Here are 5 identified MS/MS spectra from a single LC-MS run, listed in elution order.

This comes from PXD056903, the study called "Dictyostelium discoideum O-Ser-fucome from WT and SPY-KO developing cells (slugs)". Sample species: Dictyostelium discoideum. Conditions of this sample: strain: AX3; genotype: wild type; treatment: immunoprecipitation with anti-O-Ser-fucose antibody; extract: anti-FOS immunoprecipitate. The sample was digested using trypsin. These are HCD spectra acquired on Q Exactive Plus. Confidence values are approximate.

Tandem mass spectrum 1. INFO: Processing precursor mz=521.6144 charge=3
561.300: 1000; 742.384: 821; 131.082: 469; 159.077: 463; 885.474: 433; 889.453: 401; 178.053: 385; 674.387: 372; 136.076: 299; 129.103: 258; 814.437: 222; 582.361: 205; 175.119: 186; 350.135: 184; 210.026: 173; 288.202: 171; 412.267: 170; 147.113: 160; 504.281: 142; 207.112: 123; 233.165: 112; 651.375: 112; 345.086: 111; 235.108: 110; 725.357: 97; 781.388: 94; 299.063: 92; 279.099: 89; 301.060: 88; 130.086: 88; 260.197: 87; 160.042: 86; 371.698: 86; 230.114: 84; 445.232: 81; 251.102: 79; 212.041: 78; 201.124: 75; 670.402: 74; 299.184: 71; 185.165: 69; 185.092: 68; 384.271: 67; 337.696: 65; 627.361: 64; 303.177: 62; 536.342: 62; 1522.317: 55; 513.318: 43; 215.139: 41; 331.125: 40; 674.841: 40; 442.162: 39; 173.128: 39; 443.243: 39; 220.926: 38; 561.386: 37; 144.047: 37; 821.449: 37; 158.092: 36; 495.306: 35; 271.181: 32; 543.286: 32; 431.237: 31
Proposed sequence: RAAITNDFIGSELR
Estimated confidence: 99%
Calculated mass: 1561.8213 Da | Precursor error: +0.1 ppm | Protein match: Mitochondrial-processing peptidase subunit beta (mppB, Q4W6B5) | Protein positions: 252-265
Annotation:
561.300: 1000 "y5"; 742.384: 821 "b7"; 131.082: 469 "unassigned"; 159.077: 463 "unassigned"; 885.474: 433 "unassigned"; 889.453: 401 "b8"; 178.053: 385 "unassigned"; 674.387: 372 "y6"; 136.076: 299 "unassigned"; 129.103: 258 "unassigned"; 814.437: 222 "unassigned"; 582.361: 205 "unassigned"; 175.119: 186 "y1"; 350.135: 184 "unassigned"; 210.026: 173 "unassigned"; 288.202: 171 "y2"; 412.267: 170 "b4"; 147.113: 160 "unassigned"; 504.281: 142 "y4"; 207.112: 123 "unassigned"; 233.165: 112 "unassigned"; 651.375: 112 "unassigned"; 345.086: 111 "unassigned"; 235.108: 110 "unassigned"; 725.357: 97 "b7-NH3"; 781.388: 94 "unassigned"; 299.063: 92 "unassigned"; 279.099: 89 "unassigned"; 301.060: 88 "unassigned"; 130.086: 88 "unassigned"; 260.197: 87 "unassigned"; 160.042: 86 "unassigned"; 371.698: 86 "b7^2"; 230.114: 84 "unassigned"; 445.232: 81 "b8^2"; 251.102: 79 "unassigned"; 212.041: 78 "unassigned"; 201.124: 75 "unassigned"; 670.402: 74 "unassigned"; 299.184: 71 "b3"; 185.165: 69 "unassigned"; 185.092: 68 "unassigned"; 384.271: 67 "a4"; 337.696: 65 "y6^2"; 627.361: 64 "b6"; 303.177: 62 "unassigned"; 536.342: 62 "unassigned"; 1522.317: 55 "unassigned"; 513.318: 43 "b5"; 215.139: 41 "int. IT"; 331.125: 40 "int. TND"; 674.841: 40 "unassigned"; 442.162: 39 "unassigned"; 173.128: 39 "unassigned"; 443.243: 39 "unassigned"; 220.926: 38 "unassigned"; 561.386: 37 "unassigned"; 144.047: 37 "unassigned"; 821.449: 37 "y7"; 158.092: 36 "y1-NH3"; 495.306: 35 "b5-H2O"; 271.181: 32 "y2-NH3"; 543.286: 32 "y5-H2O"; 431.237: 31 "unassigned"

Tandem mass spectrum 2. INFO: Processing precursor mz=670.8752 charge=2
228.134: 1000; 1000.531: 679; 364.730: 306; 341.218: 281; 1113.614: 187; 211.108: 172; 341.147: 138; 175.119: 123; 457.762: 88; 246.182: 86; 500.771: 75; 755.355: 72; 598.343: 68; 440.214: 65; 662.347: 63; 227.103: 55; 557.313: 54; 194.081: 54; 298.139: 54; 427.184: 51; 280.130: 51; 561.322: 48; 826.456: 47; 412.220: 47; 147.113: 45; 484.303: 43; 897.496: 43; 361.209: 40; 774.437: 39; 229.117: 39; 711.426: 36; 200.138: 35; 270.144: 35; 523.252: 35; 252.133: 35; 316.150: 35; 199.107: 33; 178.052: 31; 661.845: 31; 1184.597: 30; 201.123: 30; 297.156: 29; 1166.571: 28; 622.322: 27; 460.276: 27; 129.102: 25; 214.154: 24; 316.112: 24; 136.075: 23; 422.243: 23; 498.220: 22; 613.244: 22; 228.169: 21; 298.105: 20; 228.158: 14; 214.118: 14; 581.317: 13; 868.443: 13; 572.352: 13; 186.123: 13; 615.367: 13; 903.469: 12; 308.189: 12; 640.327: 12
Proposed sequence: VQIPENVTVDVK
Estimated confidence: 99%
Calculated mass: 1339.7347 Da | Precursor error: +0.8 ppm | Protein match: Large ribosomal subunit protein uL6 (rpl9, Q54XI5) | Protein positions: 10-21
Annotation:
228.134: 1000 "b2"; 1000.531: 679 "y9"; 364.730: 306 "unassigned"; 341.218: 281 "b3"; 1113.614: 187 "y10"; 211.108: 172 "b2-NH3"; 341.147: 138 "int. PEN"; 175.119: 123 "unassigned"; 457.762: 88 "unassigned"; 246.182: 86 "y2"; 500.771: 75 "y9^2"; 755.355: 72 "unassigned"; 598.343: 68 "unassigned"; 440.214: 65 "int. PENV"; 662.347: 63 "unassigned"; 227.103: 55 "int. PE"; 557.313: 54 "y10^2"; 194.081: 54 "unassigned"; 298.139: 54 "int. TVD-H2O"; 427.184: 51 "unassigned"; 280.130: 51 "unassigned"; 561.322: 48 "y5"; 826.456: 47 "unassigned"; 412.220: 47 "unassigned"; 147.113: 45 "y1"; 484.303: 43 "unassigned"; 897.496: 43 "unassigned"; 361.209: 40 "y3"; 774.437: 39 "y7"; 229.117: 39 "unassigned"; 711.426: 36 "unassigned"; 200.138: 35 "a2"; 270.144: 35 "unassigned"; 523.252: 35 "unassigned"; 252.133: 35 "unassigned"; 316.150: 35 "int. TVD"; 199.107: 33 "int. PE-CO"; 178.052: 31 "unassigned"; 661.845: 31 "unassigned"; 1184.597: 30 "unassigned"; 201.123: 30 "int. VT"; 297.156: 29 "unassigned"; 1166.571: 28 "unassigned"; 622.322: 27 "unassigned"; 460.276: 27 "y4"; 129.102: 25 "y1-H2O"; 214.154: 24 "unassigned"; 316.112: 24 "unassigned"; 136.075: 23 "unassigned"; 422.243: 23 "unassigned"; 498.220: 22 "unassigned"; 613.244: 22 "unassigned"; 228.169: 21 "y2-H2O"; 298.105: 20 "unassigned"; 228.158: 14 "unassigned"; 214.118: 14 "int. NV"; 581.317: 13 "unassigned"; 868.443: 13 "unassigned"; 572.352: 13 "unassigned"; 186.123: 13 "int. NV-CO"; 615.367: 13 "unassigned"; 903.469: 12 "y8"; 308.189: 12 "unassigned"; 640.327: 12 "int. PENVTV"

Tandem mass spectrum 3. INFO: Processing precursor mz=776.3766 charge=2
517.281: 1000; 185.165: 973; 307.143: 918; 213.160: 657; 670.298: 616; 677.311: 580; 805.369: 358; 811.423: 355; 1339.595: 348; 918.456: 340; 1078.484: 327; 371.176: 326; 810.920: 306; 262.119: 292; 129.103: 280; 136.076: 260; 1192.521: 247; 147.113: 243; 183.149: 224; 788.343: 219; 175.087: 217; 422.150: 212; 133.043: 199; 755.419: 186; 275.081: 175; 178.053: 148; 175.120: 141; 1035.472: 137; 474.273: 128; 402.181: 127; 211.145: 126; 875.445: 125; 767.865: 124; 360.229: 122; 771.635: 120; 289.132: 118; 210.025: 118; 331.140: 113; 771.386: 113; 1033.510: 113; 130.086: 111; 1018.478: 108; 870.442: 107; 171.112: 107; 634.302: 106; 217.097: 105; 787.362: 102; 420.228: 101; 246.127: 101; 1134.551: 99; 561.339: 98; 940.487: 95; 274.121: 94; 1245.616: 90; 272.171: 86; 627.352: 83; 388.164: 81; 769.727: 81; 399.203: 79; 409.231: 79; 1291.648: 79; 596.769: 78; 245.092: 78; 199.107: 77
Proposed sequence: IVFNC[Carbamidomethyl]LQC[Carbamidomethyl]PIC[Carbamidomethyl]K
Estimated confidence: 99%
Calculated mass: 1550.7408 Da | Precursor error: -1.4 ppm | Protein match: RCR-type E3 ubiquitin transferase (DDB_G0284853, Q54P29) | Protein positions: 3955-3966
Annotation:
517.281: 1000 "y4"; 185.165: 973 "a2"; 307.143: 918 "y2"; 213.160: 657 "b2"; 670.298: 616 "y10^2"; 677.311: 580 "y5"; 805.369: 358 "y6"; 811.423: 355 "unassigned"; 1339.595: 348 "y10"; 918.456: 340 "y7"; 1078.484: 327 "y8"; 371.176: 326 "int. C[Carbamidomethyl]PI"; 810.920: 306 "unassigned"; 262.119: 292 "int. FN"; 129.103: 280 "y1-H2O"; 136.076: 260 "unassigned"; 1192.521: 247 "y9"; 147.113: 243 "y1"; 183.149: 224 "int. PI-CO"; 788.343: 219 "y6-NH3"; 175.087: 217 "unassigned"; 422.150: 212 "int. FNC[Carbamidomethyl]"; 133.043: 199 "imm. C(cam)"; 755.419: 186 "unassigned"; 275.081: 175 "int. NC[Carbamidomethyl]"; 178.053: 148 "unassigned"; 175.120: 141 "unassigned"; 1035.472: 137 "b8"; 474.273: 128 "b4"; 402.181: 127 "int. C[Carbamidomethyl]LQ"; 211.145: 126 "int. PI"; 875.445: 125 "b7"; 767.865: 124 "prec-NH3^2"; 360.229: 122 "b3"; 771.635: 120 "unassigned"; 289.132: 118 "y2-H2O"; 210.025: 118 "unassigned"; 331.140: 113 "unassigned"; 771.386: 113 "unassigned"; 1033.510: 113 "unassigned"; 130.086: 111 "y1-NH3"; 1018.478: 108 "unassigned"; 870.442: 107 "unassigned"; 171.112: 107 "unassigned"; 634.302: 106 "b5"; 217.097: 105 "unassigned"; 787.362: 102 "unassigned"; 420.228: 101 "y3"; 246.127: 101 "int. C[Carbamidomethyl]L-CO"; 1134.551: 99 "unassigned"; 561.339: 98 "unassigned"; 940.487: 95 "unassigned"; 274.121: 94 "int. C[Carbamidomethyl]L"; 1245.616: 90 "b10"; 272.171: 86 "unassigned"; 627.352: 83 "unassigned"; 388.164: 81 "int. NC[Carbamidomethyl]L"; 769.727: 81 "unassigned"; 399.203: 79 "unassigned"; 409.231: 79 "unassigned"; 1291.648: 79 "unassigned"; 596.769: 78 "y9^2"; 245.092: 78 "unassigned"; 199.107: 77 "unassigned"

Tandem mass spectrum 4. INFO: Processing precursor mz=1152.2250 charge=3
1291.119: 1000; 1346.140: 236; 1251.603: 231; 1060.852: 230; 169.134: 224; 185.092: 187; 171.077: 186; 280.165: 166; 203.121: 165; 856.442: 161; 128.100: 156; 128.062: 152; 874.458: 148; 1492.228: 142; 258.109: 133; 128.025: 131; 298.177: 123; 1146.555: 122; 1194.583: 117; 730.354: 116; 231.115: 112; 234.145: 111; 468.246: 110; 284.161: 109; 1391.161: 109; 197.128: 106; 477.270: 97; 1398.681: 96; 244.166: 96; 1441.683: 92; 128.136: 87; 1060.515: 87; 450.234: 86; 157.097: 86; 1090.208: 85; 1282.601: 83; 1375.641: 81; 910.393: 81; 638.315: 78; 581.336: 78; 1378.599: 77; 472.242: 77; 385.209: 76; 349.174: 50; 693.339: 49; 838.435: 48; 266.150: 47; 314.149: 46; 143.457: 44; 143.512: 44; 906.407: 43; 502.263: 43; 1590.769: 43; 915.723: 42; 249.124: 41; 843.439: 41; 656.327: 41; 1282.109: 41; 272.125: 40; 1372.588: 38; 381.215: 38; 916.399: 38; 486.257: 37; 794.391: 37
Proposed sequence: STSPVTTSIPSFTSSSTSTSLFGPTTTTTDKDSK
Estimated confidence: 90%
Calculated mass: 3453.6522 Da | Precursor error: +0.3 ppm | Protein match: Nuclear pore complex protein DDB_G0274915 (DDB_G0274915, Q555D2) | Protein positions: 776-809
Annotation:
1291.119: 1000 "y25^2"; 1346.140: 236 "unassigned"; 1251.603: 231 "y12"; 1060.852: 230 "unassigned"; 169.134: 224 "int. PV-CO"; 185.092: 187 "int. SP"; 171.077: 186 "b2-H2O"; 280.165: 166 "int. PVT-H2O"; 203.121: 165 "unassigned"; 856.442: 161 "b9-H2O"; 128.100: 156 "unassigned"; 128.062: 152 "unassigned"; 874.458: 148 "b9"; 1492.228: 142 "y29^2"; 258.109: 133 "b3-H2O"; 128.025: 131 "unassigned"; 298.177: 123 "int. PVT"; 1146.555: 122 "prec-NH3^3"; 1194.583: 117 "y11"; 730.354: 116 "unassigned"; 231.115: 112 "int. FT-H2O"; 234.145: 111 "y2"; 468.246: 110 "unassigned"; 284.161: 109 "int. SPV"; 1391.161: 109 "y27^2"; 197.128: 106 "int. PV"; 477.270: 97 "y4"; 1398.681: 96 "y13"; 244.166: 96 "unassigned"; 1441.683: 92 "y28^2"; 128.136: 87 "unassigned"; 1060.515: 87 "unassigned"; 450.234: 86 "unassigned"; 157.097: 86 "int. SP-CO"; 1090.208: 85 "unassigned"; 1282.601: 83 "y25-NH3^2"; 1375.641: 81 "unassigned"; 910.393: 81 "unassigned"; 638.315: 78 "unassigned"; 581.336: 78 "unassigned"; 1378.599: 77 "unassigned"; 472.242: 77 "b5"; 385.209: 76 "int. TSPV"; 349.174: 50 "y3"; 693.339: 49 "y6"; 838.435: 48 "unassigned"; 266.150: 47 "int. SPV-H2O"; 314.149: 46 "unassigned"; 143.457: 44 "unassigned"; 143.512: 44 "unassigned"; 906.407: 43 "unassigned"; 502.263: 43 "unassigned"; 1590.769: 43 "unassigned"; 915.723: 42 "unassigned"; 249.124: 41 "int. FT"; 843.439: 41 "unassigned"; 656.327: 41 "b7-H2O"; 1282.109: 41 "y25-H2O^2"; 272.125: 40 "unassigned"; 1372.588: 38 "unassigned"; 381.215: 38 "unassigned"; 916.399: 38 "unassigned"; 486.257: 37 "int. PVTTS"; 794.391: 37 "y7"

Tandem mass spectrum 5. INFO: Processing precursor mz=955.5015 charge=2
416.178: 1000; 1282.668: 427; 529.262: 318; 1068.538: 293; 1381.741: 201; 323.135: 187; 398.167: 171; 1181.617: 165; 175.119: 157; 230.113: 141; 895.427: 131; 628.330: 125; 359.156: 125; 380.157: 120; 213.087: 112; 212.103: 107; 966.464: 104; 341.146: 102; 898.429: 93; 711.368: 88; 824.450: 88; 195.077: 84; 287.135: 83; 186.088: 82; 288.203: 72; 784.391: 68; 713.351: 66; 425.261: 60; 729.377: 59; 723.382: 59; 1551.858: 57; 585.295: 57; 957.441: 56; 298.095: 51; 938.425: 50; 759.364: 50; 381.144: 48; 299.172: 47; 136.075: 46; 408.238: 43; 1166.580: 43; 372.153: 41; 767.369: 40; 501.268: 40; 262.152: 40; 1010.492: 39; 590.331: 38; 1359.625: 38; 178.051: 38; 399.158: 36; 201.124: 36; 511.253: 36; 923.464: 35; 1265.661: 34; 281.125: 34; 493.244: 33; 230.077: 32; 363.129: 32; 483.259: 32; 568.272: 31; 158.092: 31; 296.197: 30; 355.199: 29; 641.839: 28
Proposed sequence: [Acetyl]-STQGLVTLLGNAQC[Carbamidomethyl]HLR
Estimated confidence: 99%
Calculated mass: 1908.9840 Da | Precursor error: +2.3 ppm | Protein match: Discoidin-1 subunit D (dscD-1, P02888) | Protein positions: 2-18
Annotation:
416.178: 1000 "b4"; 1282.668: 427 "y11"; 529.262: 318 "b5"; 1068.538: 293 "y9"; 1381.741: 201 "y12"; 323.135: 187 "unassigned"; 398.167: 171 "b4-H2O"; 1181.617: 165 "y10"; 175.119: 157 "y1"; 230.113: 141 "int. TQ"; 895.427: 131 "unassigned"; 628.330: 125 "b6"; 359.156: 125 "b3"; 380.157: 120 "unassigned"; 213.087: 112 "b2-H2O"; 212.103: 107 "int. TQ-H2O"; 966.464: 104 "unassigned"; 341.146: 102 "b3-H2O"; 898.429: 93 "y7"; 711.368: 88 "b7-H2O"; 824.450: 88 "b8-H2O"; 195.077: 84 "unassigned"; 287.135: 83 "int. TQG"; 186.088: 82 "int. QG"; 288.203: 72 "y2"; 784.391: 68 "y6"; 713.351: 66 "y5"; 425.261: 60 "y3"; 729.377: 59 "b7"; 723.382: 59 "unassigned"; 1551.858: 57 "unassigned"; 585.295: 57 "y4"; 957.441: 56 "unassigned"; 298.095: 51 "int. C[Carbamidomethyl]H"; 938.425: 50 "y8-NH3"; 759.364: 50 "unassigned"; 381.144: 48 "unassigned"; 299.172: 47 "int. QGL"; 136.075: 46 "unassigned"; 408.238: 43 "y3-NH3"; 1166.580: 43 "unassigned"; 372.153: 41 "unassigned"; 767.369: 40 "y6-NH3"; 501.268: 40 "a5"; 262.152: 40 "unassigned"; 1010.492: 39 "unassigned"; 590.331: 38 "unassigned"; 1359.625: 38 "unassigned"; 178.051: 38 "unassigned"; 399.158: 36 "unassigned"; 201.124: 36 "int. VT"; 511.253: 36 "b5-H2O"; 923.464: 35 "unassigned"; 1265.661: 34 "unassigned"; 281.125: 34 "unassigned"; 493.244: 33 "unassigned"; 230.077: 32 "unassigned"; 363.129: 32 "unassigned"; 483.259: 32 "unassigned"; 568.272: 31 "unassigned"; 158.092: 31 "y1-NH3"; 296.197: 30 "unassigned"; 355.199: 29 "unassigned"; 641.839: 28 "y11^2"